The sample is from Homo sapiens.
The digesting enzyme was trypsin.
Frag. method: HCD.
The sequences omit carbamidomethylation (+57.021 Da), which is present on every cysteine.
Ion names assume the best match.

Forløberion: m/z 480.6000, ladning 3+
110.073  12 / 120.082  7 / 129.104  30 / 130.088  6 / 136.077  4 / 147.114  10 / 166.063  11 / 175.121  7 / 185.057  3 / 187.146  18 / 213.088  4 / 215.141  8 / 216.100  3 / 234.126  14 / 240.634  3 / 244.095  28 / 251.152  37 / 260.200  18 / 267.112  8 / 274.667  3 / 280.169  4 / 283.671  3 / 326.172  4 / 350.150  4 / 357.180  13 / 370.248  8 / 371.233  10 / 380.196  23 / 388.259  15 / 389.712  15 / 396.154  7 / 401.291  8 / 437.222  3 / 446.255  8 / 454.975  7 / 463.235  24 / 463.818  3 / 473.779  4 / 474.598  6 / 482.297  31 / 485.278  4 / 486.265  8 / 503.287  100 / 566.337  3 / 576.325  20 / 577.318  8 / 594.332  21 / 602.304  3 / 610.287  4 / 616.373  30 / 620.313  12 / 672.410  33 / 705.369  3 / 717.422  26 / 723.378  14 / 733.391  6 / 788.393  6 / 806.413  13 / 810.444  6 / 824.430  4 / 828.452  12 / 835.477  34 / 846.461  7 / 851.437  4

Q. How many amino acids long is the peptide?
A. Number of residues: 12.

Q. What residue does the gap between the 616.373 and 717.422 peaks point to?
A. The observed gap, 101.049, agrees with the residue mass of threonine (T), 101.048.

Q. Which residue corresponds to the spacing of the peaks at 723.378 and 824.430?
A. The match is threonine (T): gap 101.052, residue mass 101.048.

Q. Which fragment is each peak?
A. 147.114 y1, 260.200 y2, 388.259 y3, 503.287 y4, 616.373 y5, 717.422 y6, 846.461 y7, 251.152 b2, 380.196 b3, 594.332 b5, 723.378 b6, 824.430 b7, 129.104 y1-H2O, 130.088 y1-NH3, 370.248 y3-H2O, 371.233 y3-NH3, 485.278 y4-H2O, 486.265 y4-NH3, 828.452 y7-H2O, 463.235 b4-H2O, 576.325 b5-H2O, 705.369 b6-H2O, 806.413 b7-H2O, 566.337 a5, 474.598 prec-H2O^3, 187.146 internal TI-CO, 215.141 internal TI, 216.100 internal N[Deamidated]Q-CO, 244.095 internal N[Deamidated]Q, 267.112 internal HE, 357.180 internal IN[Deamidated]Q, 110.073 imm. H

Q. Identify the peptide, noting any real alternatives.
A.
1. IHETIETIN[Deamidated]QLK | 98%

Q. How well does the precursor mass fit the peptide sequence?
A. Since the calculated m/z is 480.5962, the error works out to +7.9 ppm.

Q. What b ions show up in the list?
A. b2, b3, b5, b6 and b7.

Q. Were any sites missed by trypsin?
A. None were missed.